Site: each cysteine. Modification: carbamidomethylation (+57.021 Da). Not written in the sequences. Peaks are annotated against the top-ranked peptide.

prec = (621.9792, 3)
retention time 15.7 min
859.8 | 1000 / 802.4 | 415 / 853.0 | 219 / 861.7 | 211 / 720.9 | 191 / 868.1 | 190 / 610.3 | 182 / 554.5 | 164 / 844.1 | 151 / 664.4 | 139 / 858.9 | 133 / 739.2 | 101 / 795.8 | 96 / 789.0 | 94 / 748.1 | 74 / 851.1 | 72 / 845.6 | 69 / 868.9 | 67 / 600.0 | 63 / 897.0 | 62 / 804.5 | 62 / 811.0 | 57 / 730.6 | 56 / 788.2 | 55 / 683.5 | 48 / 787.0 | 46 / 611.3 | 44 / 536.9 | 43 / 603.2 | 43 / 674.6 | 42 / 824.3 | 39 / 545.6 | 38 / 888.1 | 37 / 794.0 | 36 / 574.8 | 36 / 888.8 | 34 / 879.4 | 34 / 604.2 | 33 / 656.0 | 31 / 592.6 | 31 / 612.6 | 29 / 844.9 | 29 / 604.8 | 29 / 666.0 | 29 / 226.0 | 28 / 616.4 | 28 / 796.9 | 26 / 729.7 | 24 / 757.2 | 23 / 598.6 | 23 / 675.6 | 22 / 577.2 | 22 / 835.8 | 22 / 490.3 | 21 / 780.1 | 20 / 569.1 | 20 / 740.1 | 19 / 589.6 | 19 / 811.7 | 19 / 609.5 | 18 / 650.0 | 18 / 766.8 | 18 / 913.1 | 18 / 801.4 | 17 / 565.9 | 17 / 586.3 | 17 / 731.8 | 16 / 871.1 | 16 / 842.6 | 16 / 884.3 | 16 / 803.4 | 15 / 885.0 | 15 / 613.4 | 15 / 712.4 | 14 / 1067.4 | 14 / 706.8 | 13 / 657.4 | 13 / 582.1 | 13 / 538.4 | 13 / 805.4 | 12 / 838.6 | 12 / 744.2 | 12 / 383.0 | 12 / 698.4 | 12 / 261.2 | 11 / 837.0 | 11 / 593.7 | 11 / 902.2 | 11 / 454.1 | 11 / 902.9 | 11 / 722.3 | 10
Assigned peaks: 554.5: y8²⁺ | 683.5: y10²⁺ +EE | 748.1: y11²⁺ +E | 804.5: y12²⁺ +L | 861.7: y13²⁺ +N | 897.0: y14²⁺ +A | 757.2: b7 | 600.0: b10²⁺ +RRE | 664.4: b11²⁺ +E | 720.9: b12²⁺ +I | 802.4: b13²⁺ +Y | 859.8: b14²⁺ +N
First choice: AANLEEERREEIYNK [secure]
Monoisotopic mass: 1862.9123 Da | Mass error: +1.9 ppm | Backbone bonds with an ion: 11 of 14 | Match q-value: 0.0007 | Protein's organism: Trichococcus patagoniensis | Residues whose order the peaks leave open: R8-E10

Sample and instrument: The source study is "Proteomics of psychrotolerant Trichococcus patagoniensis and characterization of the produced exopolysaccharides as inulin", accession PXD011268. The analysed material came from Trichococcus patagoniensis. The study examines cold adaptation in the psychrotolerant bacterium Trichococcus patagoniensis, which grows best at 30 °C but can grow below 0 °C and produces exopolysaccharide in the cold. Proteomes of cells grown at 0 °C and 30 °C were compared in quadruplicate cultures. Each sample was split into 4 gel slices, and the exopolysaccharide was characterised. Sample details: strain: DSM 18806T; material: cells; treatment: growth at 0 °C; extract: French press lysate, in-gel tryptic digest; fraction: gel slice d. The proteins underwent trypsin digestion. MS/MS on LTQ Orbitrap, fragmentation by CID. MS2 resolution: low (0.5 m/z tolerance).